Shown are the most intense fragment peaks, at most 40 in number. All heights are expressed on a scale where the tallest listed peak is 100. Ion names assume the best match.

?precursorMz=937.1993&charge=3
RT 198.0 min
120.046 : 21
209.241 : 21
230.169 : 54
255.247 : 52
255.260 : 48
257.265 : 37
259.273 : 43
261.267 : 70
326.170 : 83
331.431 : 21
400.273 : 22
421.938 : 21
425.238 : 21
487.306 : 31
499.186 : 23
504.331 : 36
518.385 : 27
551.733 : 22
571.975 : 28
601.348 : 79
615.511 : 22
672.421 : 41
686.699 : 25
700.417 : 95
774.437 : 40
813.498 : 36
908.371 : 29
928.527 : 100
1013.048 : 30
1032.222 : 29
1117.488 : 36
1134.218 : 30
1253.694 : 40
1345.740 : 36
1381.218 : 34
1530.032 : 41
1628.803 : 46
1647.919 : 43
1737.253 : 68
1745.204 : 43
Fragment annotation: 504.331 y2, 487.306 b3, 601.348 b4, 700.417 b5, 813.498 b6, 928.527 b7, 1253.694 b10, 672.421 a5, 326.170 IDP internal, 425.238 VIDP internal, 230.169 cleaved tag
Match: [+229.1629]-SLGNVIDPIDVINGISLQDLQK[+229.1629]
Match probability: 0.90
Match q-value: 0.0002
Protein: valine--tRNA ligase (MGAL_10B028755, A0A8B6F7N0)
Species: Mytilus galloprovincialis
Precursor neutral mass: 2808.576 Da
Order not fixed by the main ion series: S1-G3, P8-D10, V11-L20, Q21-K22

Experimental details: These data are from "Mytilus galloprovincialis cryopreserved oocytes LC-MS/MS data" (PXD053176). The sample material stems from Mytilus galloprovincialis. Sample conditions: material: oocytes; multiplexed conditions: seawater control, DMSO 1.5 M, ethylene glycol 1.5 M, each cryoprotectant with flash freezing or monitored slow freezing; fraction: 5. Digestion protease: trypsin. The mass spectrometer used for acquisition was LTQ Orbitrap Elite.